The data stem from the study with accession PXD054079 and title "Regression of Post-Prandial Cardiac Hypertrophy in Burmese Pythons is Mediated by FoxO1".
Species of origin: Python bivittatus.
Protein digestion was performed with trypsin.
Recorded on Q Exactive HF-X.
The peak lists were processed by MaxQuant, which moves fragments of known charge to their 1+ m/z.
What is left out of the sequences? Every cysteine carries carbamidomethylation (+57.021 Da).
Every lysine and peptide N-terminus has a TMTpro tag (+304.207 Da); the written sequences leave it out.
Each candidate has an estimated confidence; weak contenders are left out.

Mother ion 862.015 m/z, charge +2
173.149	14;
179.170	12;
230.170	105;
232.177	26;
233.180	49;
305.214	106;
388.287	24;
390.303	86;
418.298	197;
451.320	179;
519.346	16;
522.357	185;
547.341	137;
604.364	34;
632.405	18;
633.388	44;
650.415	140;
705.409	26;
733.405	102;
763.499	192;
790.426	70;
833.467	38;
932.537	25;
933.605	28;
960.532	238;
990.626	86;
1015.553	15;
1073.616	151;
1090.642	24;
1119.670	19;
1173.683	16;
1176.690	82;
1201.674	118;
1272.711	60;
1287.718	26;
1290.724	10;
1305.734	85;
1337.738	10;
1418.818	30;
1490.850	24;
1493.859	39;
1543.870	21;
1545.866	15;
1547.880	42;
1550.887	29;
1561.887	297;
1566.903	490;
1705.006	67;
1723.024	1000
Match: IEGEGAVLQAK (near certain)
Calculated monoisotopic mass: 1722.0173 Da
Explained intensity: 71%
Backbone bonds with an ion: 9 of 10
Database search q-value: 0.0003
Protein match: Major vault protein (MVP, A0A9F2NVN6)
Protein positions: 721-731
Protein's organism: Python bivittatus
Order taken from the database: A6-V7
Identified fragments:
173.149	14 = ?;
179.170	12 = ?;
230.170	105 = ?;
232.177	26 = ?;
233.180	49 = ?;
305.214	106 = cleaved tag;
388.287	24 = ?;
390.303	86 = a1;
418.298	197 = b1;
451.320	179 = y1;
519.346	16 = a2;
522.357	185 = y2;
547.341	137 = b2;
604.364	34 = b3;
632.405	18 = y3-H2O;
633.388	44 = y3-NH3;
650.415	140 = y3;
705.409	26 = a4;
733.405	102 = b4;
763.499	192 = y4;
790.426	70 = b5;
833.467	38 = ?;
932.537	25 = a7;
933.605	28 = y6;
960.532	238 = b7;
990.626	86 = y7;
1015.553	15 = ?;
1073.616	151 = b8;
1090.642	24 = ?;
1119.670	19 = y8;
1173.683	16 = a9;
1176.690	82 = y9;
1201.674	118 = b9;
1272.711	60 = b10;
1287.718	26 = y10-H2O;
1290.724	10 = ?;
1305.734	85 = y10;
1337.738	10 = ?;
1418.818	30 = ?;
1490.850	24 = ?;
1493.859	39 = ?;
1543.870	21 = ?;
1545.866	15 = ?;
1547.880	42 = ?;
1550.887	29 = ?;
1561.887	297 = ?;
1566.903	490 = ?;
1705.006	67 = ?;
1723.024	1000 = precursor